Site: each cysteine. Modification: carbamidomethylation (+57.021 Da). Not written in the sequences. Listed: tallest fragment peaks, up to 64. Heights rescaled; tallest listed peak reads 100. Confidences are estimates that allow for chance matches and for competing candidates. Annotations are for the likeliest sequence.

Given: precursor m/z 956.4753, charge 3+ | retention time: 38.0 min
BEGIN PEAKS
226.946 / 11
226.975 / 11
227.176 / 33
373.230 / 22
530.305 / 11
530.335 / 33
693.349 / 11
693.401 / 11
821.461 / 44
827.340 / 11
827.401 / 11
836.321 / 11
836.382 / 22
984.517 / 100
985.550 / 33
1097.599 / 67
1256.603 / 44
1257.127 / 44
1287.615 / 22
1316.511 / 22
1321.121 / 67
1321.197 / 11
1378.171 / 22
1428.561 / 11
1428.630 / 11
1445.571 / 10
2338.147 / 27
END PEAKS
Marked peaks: 227.176 is b2, 530.335 is y4, 693.349 is b6, 693.401 is y5, 821.461 is y6, 836.382 is b14++, 984.517 is y7, 1097.599 is y8, 1256.603 is y20++, 1321.121 is y21++, 2338.147 is y18
Sequence: ILESSYTTDRDEFNVLYQYLLER (90%)
Molecular formula: C129H195N31O43
Calculated mass: 2866.4025 Da
Explained intensity: 62%
Cleavages seen: 10 of 22
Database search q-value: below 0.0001
Neutral mass: 2866.404 Da
Order not shown by the fragments: T7-N14, L20-R23

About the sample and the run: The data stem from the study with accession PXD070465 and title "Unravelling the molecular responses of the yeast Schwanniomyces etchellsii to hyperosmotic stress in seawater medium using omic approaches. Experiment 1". Recorded for this sample: organism: Schwanniomyces etchellsii; strain: CECT 11406; material: yeast cells. The peptides result from digestion with trypsin. The peptides were measured on TripleTOF 6600+.